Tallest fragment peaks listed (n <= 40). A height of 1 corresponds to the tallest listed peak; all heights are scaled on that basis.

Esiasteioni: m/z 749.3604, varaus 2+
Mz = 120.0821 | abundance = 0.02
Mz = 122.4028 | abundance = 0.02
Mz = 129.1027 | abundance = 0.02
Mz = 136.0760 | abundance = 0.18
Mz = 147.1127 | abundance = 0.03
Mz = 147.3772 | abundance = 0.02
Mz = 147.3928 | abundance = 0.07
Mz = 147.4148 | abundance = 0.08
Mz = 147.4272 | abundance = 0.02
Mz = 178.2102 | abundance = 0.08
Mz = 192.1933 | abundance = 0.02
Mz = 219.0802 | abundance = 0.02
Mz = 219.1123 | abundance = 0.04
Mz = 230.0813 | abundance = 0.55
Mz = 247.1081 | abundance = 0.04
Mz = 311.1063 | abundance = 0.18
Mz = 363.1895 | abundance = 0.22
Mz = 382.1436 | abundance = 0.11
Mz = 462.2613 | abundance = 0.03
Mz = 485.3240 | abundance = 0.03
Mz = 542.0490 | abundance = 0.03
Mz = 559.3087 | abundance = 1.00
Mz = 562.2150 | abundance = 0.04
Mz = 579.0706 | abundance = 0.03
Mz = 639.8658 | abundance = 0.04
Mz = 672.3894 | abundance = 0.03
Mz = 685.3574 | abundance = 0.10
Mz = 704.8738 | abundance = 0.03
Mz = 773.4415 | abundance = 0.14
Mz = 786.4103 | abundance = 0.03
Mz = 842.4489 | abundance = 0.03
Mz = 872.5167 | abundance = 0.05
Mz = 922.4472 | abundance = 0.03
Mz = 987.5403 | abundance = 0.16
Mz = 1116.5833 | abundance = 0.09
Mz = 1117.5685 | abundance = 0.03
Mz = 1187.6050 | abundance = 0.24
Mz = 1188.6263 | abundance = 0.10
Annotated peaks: 147.1127 y1, 363.1895 y3, 462.2613 y4, 559.3087 y5, 672.3894 y6, 773.4415 y7, 872.5167 y8, 987.5403 y9, 1116.5833 y10, 1187.6050 y11, 311.1063 b2, 382.1436 b3, 129.1027 y1-H2O, 247.1081 b2-CH4SO, 562.2150 b5-CH4SO, 219.0802 int M[Oxidation]A, 136.0760 imm Y
Peptide call: YM[Oxidation]AEDVTIPVSEK
Reliability: 0.99
Mass error: -0.4 ppm | Bonds covered: 10 of 12 | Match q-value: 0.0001 | Precursor neutral mass: 1496.706 Da | Residues the ladder does not order: Y1-M2, S11-E12

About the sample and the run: Species in the dataset: Spodoptera frugiperda and Trichoplusia ni. Experimental condition: strain: High Five; material: cells; extract: tryptic peptides, high pH reversed-phase prefractionated; method: MaxQuant Andromeda peak list, HCD FTMS. For digestion, trypsin was used. Where isotope peaks gave a fragment's charge, it was converted to its singly charged m/z.